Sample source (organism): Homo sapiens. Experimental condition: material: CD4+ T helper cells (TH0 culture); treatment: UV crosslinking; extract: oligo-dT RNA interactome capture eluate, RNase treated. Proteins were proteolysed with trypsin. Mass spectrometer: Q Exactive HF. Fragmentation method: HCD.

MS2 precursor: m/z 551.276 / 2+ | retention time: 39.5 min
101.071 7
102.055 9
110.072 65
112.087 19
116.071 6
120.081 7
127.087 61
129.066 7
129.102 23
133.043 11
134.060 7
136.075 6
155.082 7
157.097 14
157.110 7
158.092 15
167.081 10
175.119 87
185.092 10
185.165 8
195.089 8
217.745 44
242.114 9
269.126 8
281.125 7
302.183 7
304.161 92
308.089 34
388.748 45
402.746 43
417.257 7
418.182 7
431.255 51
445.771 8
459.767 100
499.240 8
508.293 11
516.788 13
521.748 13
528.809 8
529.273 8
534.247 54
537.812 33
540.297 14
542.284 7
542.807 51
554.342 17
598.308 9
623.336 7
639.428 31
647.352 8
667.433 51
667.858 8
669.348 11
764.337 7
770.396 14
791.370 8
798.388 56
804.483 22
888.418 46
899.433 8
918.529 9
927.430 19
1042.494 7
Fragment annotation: 102.055 = immonium E, 112.087 = immonium R-NH3, 157.110 = y1-H2O, 158.092 = y1-NH3, 175.119 = y1, 304.161 = y2, 598.308 = b4, 669.348 = b5, 770.396 = a6, 791.370 = y6, 798.388 = b6, 888.418 = y7, 899.433 = a7, 927.430 = b7
Peptide call: [+57.0215]-RPTWAEER
How sure: 0.75
Alternatives: anything else [0.25]